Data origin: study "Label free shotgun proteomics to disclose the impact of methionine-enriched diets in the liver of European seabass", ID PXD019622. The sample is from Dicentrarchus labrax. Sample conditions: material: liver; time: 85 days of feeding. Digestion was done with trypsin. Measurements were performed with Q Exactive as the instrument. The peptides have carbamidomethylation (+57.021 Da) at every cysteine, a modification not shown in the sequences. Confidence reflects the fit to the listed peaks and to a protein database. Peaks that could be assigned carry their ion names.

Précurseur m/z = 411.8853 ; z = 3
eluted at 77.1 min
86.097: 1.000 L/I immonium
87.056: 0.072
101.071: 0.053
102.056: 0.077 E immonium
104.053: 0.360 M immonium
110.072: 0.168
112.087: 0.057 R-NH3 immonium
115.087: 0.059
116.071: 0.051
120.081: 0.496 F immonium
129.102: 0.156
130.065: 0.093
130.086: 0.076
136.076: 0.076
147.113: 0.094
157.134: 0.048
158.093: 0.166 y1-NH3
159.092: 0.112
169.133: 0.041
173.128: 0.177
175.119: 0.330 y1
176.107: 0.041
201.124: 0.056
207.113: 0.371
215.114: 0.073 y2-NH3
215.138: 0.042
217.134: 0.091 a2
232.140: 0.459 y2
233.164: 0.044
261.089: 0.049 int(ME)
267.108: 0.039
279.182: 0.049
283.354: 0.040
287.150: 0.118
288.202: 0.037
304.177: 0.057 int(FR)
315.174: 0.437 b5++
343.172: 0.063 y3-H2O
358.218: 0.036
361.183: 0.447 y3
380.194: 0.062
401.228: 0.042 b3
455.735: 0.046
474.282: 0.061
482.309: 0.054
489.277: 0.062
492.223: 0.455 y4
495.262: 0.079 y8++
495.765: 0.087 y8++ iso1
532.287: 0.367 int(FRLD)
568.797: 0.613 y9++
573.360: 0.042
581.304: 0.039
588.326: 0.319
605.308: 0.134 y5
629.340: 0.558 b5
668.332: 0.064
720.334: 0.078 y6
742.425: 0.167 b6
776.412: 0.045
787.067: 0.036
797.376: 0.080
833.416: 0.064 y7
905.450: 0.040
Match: PFRLDIMEGR
Certainty: 0.99
Theoretical neutral mass: 1232.6336 Da
Explained intensity: 69%
Bond coverage: 9 of 9
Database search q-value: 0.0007
Protein: Neutral alpha-glucosidase AB (ganabb, A0A8P4GE01)
Position in protein: 154-163
Species: Dicentrarchus labrax
Neutral mass: 1232.634 Da